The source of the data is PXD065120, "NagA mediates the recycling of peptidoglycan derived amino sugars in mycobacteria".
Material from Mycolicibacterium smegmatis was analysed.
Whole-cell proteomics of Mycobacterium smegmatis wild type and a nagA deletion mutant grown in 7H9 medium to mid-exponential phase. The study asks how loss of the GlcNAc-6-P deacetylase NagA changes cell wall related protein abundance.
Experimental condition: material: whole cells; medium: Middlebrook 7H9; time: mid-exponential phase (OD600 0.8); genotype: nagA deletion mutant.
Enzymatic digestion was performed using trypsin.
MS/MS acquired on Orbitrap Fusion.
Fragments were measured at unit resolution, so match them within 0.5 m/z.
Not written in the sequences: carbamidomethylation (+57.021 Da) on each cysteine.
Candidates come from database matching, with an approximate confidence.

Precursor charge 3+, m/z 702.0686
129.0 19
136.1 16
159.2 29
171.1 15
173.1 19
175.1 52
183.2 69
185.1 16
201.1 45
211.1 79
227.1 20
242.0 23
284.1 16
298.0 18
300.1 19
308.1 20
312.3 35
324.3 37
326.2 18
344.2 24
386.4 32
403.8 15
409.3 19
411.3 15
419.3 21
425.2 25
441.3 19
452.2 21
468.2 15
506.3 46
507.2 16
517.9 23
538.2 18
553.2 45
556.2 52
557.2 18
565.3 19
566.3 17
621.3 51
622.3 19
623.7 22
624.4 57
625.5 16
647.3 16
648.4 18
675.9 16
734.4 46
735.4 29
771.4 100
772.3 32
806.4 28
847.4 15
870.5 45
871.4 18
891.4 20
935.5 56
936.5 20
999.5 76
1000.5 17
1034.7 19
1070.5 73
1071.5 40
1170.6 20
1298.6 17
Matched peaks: y1 at 175.1, y2 at 312.3, y3 at 425.2, y5 at 624.4, y6 at 771.4, y6^2 at 386.4, y7 at 870.5, y8 at 999.5, y9 at 1070.5, y11 at 1298.6, y17^2 at 891.4, b2 at 211.1, b3 at 324.3, b6 at 565.3, b10 at 935.5, b10^2 at 468.2, b11 at 1034.7, b11^2 at 517.9, b4-18 at 419.3, a2 at 183.2, a4 at 409.3, y4 or b12^2 at 553.2, y15^2 or b9 at 806.4, y5 iso1 at 625.5, y6 iso1 at 772.3, y7 iso1 at 871.4, b10 iso1 at 936.5, y8 iso1 at 1000.5, y9 iso1 at 1071.5
Candidate: LPLLGALGAEVAEVFAQLHR [99%]
Explained intensity: 58% | Backbone bonds with an ion: 13 of 19 | Source protein: Ferredoxin reductase (MSMEI_3512, I7FET0) | Measured neutral mass: 2103.184 Da | Order not fixed by the main ion series: L1-P2, L4-A6, L7-A9, A16-Q17